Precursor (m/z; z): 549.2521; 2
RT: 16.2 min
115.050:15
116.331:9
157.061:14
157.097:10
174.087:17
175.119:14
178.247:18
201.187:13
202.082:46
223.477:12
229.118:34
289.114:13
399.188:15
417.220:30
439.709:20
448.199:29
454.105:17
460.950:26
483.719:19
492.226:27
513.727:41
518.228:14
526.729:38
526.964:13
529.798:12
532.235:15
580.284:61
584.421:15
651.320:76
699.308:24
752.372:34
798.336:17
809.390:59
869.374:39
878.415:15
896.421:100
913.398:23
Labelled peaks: 175.119: y1 +R, 417.220: y3 +NQ, 580.284: y4 +Y, 651.320: y5 +A, 752.372: y6 +T, 809.390: y7 +G, 896.421: y8 +S, 202.082: b2 +SN, 289.114: b3 +S, 878.415: y8-H2O, 439.709: y8-H2O^2+, 174.087: a2
Sequence: SNSGTAYNQR
Certainty: near certain, 99%
Mods: none; Chemical formula: C43H68N16O18; Mass error: -0.1 ppm; Matched intensity: 49%; Protein match: DNA-directed RNA polymerase subunit beta (rpoB, Q97NQ7); Species: Streptococcus pneumoniae; Observed mass: 1096.490 Da; Residues whose order the peaks leave open: S1-N2, N8-Q9

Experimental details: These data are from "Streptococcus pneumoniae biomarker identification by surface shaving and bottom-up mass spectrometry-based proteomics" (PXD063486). The sample was taken from Streptococcus pneumoniae. Sample details: strain: CCUG 17113; material: intact cells (surface-shaved peptides); medium: Columbia agar with 5% horse blood; time: 18 h (stationary phase); extract: trypsin surface shaving; method: Orbitrap Fusion Lumos, DDA. Digested with trypsin.